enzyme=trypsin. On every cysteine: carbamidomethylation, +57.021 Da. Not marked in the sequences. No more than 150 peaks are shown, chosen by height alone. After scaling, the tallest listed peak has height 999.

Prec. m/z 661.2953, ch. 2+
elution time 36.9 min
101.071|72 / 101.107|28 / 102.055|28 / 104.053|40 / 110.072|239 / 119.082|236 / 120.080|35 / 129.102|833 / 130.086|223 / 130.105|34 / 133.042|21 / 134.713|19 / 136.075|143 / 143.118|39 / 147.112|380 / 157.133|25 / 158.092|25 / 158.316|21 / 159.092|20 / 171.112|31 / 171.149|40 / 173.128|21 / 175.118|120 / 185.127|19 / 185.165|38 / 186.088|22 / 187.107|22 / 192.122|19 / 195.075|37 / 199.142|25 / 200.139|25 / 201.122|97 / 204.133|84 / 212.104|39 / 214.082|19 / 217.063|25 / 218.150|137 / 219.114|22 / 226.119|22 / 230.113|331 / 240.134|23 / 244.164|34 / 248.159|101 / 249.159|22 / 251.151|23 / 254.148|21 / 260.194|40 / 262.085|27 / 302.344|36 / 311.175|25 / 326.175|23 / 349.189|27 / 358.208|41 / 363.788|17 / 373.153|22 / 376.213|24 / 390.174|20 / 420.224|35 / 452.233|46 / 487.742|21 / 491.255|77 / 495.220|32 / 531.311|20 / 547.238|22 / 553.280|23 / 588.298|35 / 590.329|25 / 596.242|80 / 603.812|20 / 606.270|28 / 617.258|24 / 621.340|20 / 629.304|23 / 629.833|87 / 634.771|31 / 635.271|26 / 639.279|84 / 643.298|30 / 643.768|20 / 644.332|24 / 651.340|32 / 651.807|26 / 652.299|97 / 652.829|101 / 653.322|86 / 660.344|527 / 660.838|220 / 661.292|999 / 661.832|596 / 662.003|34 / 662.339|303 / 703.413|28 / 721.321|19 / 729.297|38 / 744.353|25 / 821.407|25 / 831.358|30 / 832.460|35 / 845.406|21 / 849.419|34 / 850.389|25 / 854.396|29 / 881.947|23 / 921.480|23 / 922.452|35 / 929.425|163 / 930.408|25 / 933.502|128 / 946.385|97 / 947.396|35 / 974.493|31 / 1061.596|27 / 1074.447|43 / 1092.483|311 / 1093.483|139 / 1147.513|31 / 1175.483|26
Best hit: TQYSLTDDQTK and a sodium ion in place of a proton (+21.982 Da), position not fixed by the fragments
Confidence: 90%
Other candidates: none close
Observed mass: 1320.576 Da
Fragment annotation: y1+ (147.112), y2+ (248.159), y3+ (376.213), y4+ (491.255), y6+ (729.297), y8+ (929.425), y9+ (1092.483), b2+ (230.113), b7+ (831.358), b8+ (946.385), b9+ (1074.447), b10+ (1175.483), y1-H2O+ (129.102), y1-NH3+ (130.086), y3-H2O+ (358.208), b2-H2O+ (212.104), precursor-H2O++ (652.299), Imm-Q (101.071), Imm-K (101.107), Imm-Y (136.075), y1-H2O+ M+1 (130.105), b8+ M+1 (947.396), y9+ M+1 (1093.483)